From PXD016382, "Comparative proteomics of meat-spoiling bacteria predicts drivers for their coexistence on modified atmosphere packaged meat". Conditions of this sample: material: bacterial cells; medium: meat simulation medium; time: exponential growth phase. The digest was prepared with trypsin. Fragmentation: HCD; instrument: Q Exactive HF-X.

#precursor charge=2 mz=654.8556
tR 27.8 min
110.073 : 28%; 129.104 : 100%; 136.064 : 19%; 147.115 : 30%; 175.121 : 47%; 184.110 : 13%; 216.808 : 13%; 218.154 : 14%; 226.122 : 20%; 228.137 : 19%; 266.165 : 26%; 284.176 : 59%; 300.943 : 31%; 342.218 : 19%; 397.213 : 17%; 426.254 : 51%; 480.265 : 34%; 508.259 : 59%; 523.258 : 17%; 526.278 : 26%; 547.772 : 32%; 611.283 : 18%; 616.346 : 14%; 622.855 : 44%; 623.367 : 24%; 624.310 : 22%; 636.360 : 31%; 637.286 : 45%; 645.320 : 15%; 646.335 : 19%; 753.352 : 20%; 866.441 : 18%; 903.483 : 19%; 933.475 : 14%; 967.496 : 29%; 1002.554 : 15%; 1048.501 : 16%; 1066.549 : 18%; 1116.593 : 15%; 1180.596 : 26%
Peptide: KNVTIETSAM(ox)AK
Match confidence: 99%
Modifications: oxidation on M10
Molecular formula: C54H97N15O20S
Precursor mass error: +16.1 ppm
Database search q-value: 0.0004
Source protein: Dihydrolipoyl dehydrogenase (lpdA, A0AAW9K3A7)
Taxon: Carnobacterium maltaromaticum
Residues whose order the peaks leave open: S8-M10
Matched peaks:
129.104: y1-H2O
147.115: y1
218.154: y2
226.122: b2-NH3
342.218: b3
523.258: y5
622.855: p-CH4SO²⁺
624.310: y6
646.335: p-NH3²⁺
753.352: y7
866.441: y8
903.483: y9-CH4SO
967.496: y9
1002.554: y10-CH4SO
1066.549: y10
1180.596: y11